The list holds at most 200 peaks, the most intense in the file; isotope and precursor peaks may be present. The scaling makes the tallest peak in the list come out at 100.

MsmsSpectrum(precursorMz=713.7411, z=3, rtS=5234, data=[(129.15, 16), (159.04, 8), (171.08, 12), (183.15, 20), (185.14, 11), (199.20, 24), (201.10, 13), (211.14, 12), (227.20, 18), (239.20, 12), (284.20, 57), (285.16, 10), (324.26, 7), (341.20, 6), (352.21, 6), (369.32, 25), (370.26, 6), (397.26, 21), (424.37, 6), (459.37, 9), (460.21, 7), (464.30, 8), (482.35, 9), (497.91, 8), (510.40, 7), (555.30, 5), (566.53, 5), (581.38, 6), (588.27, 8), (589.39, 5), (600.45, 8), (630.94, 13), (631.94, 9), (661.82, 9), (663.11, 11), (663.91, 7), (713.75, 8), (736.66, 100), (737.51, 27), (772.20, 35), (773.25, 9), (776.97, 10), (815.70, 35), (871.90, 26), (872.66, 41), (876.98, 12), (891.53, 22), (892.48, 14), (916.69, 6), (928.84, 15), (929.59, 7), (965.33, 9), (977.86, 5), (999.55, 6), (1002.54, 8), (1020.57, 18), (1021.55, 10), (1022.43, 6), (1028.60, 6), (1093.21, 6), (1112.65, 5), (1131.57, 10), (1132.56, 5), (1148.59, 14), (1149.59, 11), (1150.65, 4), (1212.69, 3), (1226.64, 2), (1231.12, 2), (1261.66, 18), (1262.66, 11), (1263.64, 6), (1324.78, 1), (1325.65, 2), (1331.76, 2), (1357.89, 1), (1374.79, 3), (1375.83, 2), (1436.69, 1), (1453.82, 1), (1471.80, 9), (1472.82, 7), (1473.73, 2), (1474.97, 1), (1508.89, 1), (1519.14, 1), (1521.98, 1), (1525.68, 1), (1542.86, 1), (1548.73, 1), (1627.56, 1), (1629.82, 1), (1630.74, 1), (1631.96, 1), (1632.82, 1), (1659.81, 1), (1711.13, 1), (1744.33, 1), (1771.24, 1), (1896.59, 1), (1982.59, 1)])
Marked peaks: y1-18 129.15, b2 171.08, b4^2 199.20, b3 284.20, y6^2 352.21, a4 369.32, b4 397.26, y4 459.37, a5 482.35, b5 510.40, y5 588.27, y13^2 736.66, y14^2 772.20, y15^2 815.70, y16^2 871.90, y8 891.53, y8 iso1 892.48, y17^2 928.84, y9-18 1002.54, y9 1020.57, y9 iso1 1021.55, y10-17 1131.57, y10-17 iso1 1132.56, y10 1148.59, y10 iso1 1149.59, y11 1261.66, y11 iso1 1262.66, y12 1374.79, y12 iso1 1375.83, y13 1471.80, y13 iso1 1472.82, y14 1542.86, y15 1629.82, y15 iso1 1630.74
ID: LGLIISAPILQEGMDEAKLK, 99%
Calculated mass: 2138.2021 Da
Mass error: -0.3 ppm
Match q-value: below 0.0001
Source protein: Rho GTPase-activating protein 7 (Dlc1, Q9R0Z9)
Protein positions: 255-274
Protein's organism: Mus musculus
Observed mass: 2138.201 Da
Residues the ladder does not order: L1-G2, G13-M14, A17-K20

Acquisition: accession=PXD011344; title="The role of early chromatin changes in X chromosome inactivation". Source species: Mus musculus. Sample conditions: strain: TX1072 female embryonic stem cell line or derived clone; material: embryonic stem cell nuclear extract; extract: anti-FLAG immunoprecipitation, on-bead digest. Proteolysis: trypsin. Mass spectrometer: Orbitrap Fusion. Fragmentation method: HCD. Expect fragment mass errors of up to 0.5 m/z.